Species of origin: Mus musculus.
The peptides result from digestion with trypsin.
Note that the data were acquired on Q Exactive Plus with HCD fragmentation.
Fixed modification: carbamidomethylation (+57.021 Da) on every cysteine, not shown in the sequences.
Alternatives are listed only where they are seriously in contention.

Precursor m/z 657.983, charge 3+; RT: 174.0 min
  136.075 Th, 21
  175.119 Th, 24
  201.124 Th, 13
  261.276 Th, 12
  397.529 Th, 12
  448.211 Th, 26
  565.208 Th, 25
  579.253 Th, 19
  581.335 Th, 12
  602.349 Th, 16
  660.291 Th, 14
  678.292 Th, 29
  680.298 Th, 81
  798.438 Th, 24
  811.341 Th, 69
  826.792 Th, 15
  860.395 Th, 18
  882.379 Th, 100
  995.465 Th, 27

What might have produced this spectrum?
{"CFAADIISVLAMTMSGER": "firm"}

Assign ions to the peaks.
{"882.379": "y8", "680.298": "y6", "811.341": "y7", "678.292": "b6", "995.465": "y9", "448.211": "y4", "565.208": "b5", "175.119": "y1", "579.253": "y5", "860.395": "b8-H2O", "201.124": "IS internal"}

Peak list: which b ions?
b5 and b6.